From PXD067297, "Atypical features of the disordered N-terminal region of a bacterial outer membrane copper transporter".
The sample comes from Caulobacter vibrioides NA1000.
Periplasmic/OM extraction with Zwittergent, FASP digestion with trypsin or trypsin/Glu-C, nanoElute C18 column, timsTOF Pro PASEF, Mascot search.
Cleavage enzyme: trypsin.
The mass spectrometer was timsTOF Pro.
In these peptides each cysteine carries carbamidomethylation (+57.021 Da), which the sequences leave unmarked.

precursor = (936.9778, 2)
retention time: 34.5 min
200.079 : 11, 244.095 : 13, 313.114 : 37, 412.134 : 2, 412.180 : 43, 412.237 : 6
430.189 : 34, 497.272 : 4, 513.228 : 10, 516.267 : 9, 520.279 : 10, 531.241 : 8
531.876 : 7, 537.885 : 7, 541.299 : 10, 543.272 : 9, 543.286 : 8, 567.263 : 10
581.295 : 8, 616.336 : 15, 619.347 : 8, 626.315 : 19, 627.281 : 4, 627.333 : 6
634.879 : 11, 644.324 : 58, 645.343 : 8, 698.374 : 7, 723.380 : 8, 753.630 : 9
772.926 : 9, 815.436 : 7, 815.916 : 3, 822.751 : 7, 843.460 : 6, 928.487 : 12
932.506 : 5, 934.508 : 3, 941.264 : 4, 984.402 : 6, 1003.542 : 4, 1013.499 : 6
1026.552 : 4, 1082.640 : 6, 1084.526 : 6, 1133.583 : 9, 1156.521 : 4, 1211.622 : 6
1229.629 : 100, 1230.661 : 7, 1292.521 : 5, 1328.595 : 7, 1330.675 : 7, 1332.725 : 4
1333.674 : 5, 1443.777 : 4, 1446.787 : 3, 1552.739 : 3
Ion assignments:
* 244.10 = b2
* 313.11 = b3-H2O
* 412.18 = b4-H2O
* 430.19 = b4
* 513.23 = int(PEAQS)
* 543.27 = b5
* 626.32 = b6-H2O
* 644.32 = b6
* 723.38 = b7-H2O
* 815.44 = y16²⁺
* 932.51 = y9
* 1003.54 = y10
* 1211.62 = y12-H2O
* 1229.63 = y12
* 1330.68 = y13
* 1443.78 = y14
Peptide: DQSVLTPEAQSVVTEAAK (prob. 90%)
Mods: none | Molecular formula: C79H133N21O31 | Precursor error: -3.5 ppm | Intensity explained: 56% | Backbone bonds with an ion: 6 of 17 | Protein match: Outer membrane protein (CCNA_03609, A0A0H3CCM9) | Position in protein: 302-319 | Organism: Caulobacter vibrioides | Neutral mass: 1871.941 Da | Order not shown by the fragments: D1-Q2, S3-V4, P7-E8, Q10-K18